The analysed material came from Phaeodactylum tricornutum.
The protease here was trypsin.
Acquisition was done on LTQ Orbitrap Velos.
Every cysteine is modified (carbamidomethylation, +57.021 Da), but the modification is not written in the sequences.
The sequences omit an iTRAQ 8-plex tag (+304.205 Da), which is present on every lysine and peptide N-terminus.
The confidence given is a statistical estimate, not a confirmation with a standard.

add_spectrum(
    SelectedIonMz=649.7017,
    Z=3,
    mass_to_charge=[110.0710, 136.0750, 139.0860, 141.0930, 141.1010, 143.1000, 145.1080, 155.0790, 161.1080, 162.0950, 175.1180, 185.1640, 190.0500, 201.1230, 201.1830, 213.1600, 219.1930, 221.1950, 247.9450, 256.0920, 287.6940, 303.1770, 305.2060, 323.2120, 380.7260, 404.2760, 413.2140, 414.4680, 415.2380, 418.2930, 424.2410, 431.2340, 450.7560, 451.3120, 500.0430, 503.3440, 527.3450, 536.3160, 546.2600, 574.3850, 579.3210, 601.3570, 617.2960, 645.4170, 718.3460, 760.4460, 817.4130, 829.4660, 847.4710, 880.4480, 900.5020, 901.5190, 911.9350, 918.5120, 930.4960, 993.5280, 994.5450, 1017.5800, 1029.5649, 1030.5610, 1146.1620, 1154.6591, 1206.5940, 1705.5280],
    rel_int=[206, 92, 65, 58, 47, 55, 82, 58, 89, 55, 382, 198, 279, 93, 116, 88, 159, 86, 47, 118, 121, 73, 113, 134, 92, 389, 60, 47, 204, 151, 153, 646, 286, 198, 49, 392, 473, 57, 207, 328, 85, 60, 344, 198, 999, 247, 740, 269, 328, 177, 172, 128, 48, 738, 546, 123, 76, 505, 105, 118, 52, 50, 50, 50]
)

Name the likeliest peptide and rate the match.
VVAADSAVIVTADQGAR
Chance of being right: 0.99

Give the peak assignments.
| m/z | ion |
|---|---|
| 175.1180 | y(1) |
| 303.1770 | y(3) |
| 431.2340 | y(4) |
| 546.2600 | y(5) |
| 617.2960 | y(6) |
| 718.3460 | y(7) |
| 817.4130 | y(8) |
| 930.4960 | y(9) |
| 1029.5649 | y(10) |
| 404.2760 | b(1) |
| 503.3440 | b(2) |
| 574.3850 | b(3) |
| 645.4170 | b(4) |
| 760.4460 | b(5) |
| 847.4710 | b(6) |
| 918.5120 | b(7) |
| 1017.5800 | b(8) |
| 829.4660 | b(6)-H2O |
| 900.5020 | b(7)-H2O |
| 185.1640 | internal VI-CO |
| 201.1230 | internal VT |
| 213.1600 | internal VI |
| 1030.5610 | y(10) 13C |

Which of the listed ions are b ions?
b1, b2, b3, b4, b5, b6, b7 and b8.